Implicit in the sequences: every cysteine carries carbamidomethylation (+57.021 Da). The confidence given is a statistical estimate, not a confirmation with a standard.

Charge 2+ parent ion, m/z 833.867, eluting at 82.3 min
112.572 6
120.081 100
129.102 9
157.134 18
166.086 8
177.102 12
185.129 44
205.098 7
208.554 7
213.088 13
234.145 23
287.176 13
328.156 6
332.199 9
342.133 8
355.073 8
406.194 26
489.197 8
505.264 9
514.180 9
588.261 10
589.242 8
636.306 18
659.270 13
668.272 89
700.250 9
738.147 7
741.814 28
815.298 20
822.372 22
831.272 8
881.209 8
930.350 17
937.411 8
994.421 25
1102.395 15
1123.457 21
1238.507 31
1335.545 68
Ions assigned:
ion	m/z
y2+	234.145
y4+	406.194
y5+	505.264
y6+	636.306
y8+	822.372
y9+	937.411
y10+	994.421
y11+	1123.457
y12+	1238.507
y13+	1335.545
y13++	668.272
y14++	741.814
b2+	185.129
b3+	332.199
y1-H2O+	129.102
y10-NH3++	489.197
y13-H2O++	659.270
a2+	157.134
PD internal	213.088
PDE internal	342.133
PDEGD internal	514.180
imm F	120.081
Best hit: LAFPDEGDGEMVGDSK
Probability: 99%
Chemical formula: C70H107N17O28S
Intensity explained: 78%
Backbone bonds with an ion: 11 of 15
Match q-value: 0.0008
From protein: Phosphatidate cytidylyltransferase (cds1, A0A8M1Q7N6)
Protein positions: 29-44
Taxon: Danio rerio

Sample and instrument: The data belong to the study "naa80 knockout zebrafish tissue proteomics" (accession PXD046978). The sample is from Danio rerio. Sample conditions: material: gut; genotype: wild type. Protease for the digest: trypsin. Acquired on Orbitrap Exploris 480 with HCD.